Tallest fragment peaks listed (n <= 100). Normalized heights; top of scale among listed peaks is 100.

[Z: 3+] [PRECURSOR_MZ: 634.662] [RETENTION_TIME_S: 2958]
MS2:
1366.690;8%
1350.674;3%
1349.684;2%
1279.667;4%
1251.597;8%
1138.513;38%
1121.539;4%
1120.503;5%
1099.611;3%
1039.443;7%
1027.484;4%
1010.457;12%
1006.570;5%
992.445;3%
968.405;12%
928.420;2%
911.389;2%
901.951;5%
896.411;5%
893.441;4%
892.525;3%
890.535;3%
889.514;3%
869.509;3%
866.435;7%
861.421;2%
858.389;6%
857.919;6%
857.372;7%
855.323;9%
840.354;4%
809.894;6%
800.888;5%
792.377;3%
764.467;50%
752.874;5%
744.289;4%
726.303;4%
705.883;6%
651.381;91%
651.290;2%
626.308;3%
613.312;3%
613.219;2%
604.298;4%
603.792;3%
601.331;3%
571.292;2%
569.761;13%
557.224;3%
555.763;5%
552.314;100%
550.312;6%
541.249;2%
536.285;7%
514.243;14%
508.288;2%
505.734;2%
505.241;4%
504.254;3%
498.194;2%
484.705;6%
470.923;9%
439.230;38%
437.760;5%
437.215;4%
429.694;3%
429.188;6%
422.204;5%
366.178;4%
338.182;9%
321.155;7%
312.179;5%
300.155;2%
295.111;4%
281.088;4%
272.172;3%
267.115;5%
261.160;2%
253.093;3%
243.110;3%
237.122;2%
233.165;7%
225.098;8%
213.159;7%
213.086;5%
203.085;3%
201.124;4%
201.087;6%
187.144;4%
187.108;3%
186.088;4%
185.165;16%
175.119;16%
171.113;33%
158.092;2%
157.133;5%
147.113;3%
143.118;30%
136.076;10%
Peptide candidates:
1. VAIN(+0.98)HSGTDGGQLVITYR | 75%
Fragment assignments: y4 552.314 | y5 651.381 | y6 764.467 | y3 439.230 | b12 1138.513 | b2 171.113 | a2 143.118 | LV-CO internal 185.165 | y1 175.119 | b12++ 569.761 | b11 1010.457 | imm. Y 136.076 | y2 338.182 | HS internal 225.098 | y13 1366.690 | b13 1251.597 | b5 536.285 | LV internal 213.159 | y16++ 866.435 | y2-NH3 321.155 | y16-NH3++ 857.919 | y15++ 809.894 | b9 896.411 | b12-H2O 1120.503 | y15-H2O++ 800.888 | y3-NH3 422.204 | y9 1006.570 | y17++ 901.951 | y7-H2O++ 437.760 | IN(+0.98)H internal 366.178 | AIN(+0.98)H internal 437.215 | GQ internal 186.088 | y12 1279.667 | y17-NH3++ 893.441 | N(+0.98)H internal 253.093 | y7 892.525 | b13++ 626.308 | b14 1350.674 | b11-H2O 992.445 | GGQ internal 243.110 | a5 508.288 | AIN(+0.98) internal 300.155 | b11++ 505.734 | y1-NH3 158.092

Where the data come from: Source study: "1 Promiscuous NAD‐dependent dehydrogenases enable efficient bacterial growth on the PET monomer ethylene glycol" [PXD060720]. Sampled organism(s): Paracoccus denitrificans SD1. The sample: material: cells. Digested with trypsin. Which instrument and fragmentation? Orbitrap Exploris 480 and HCD.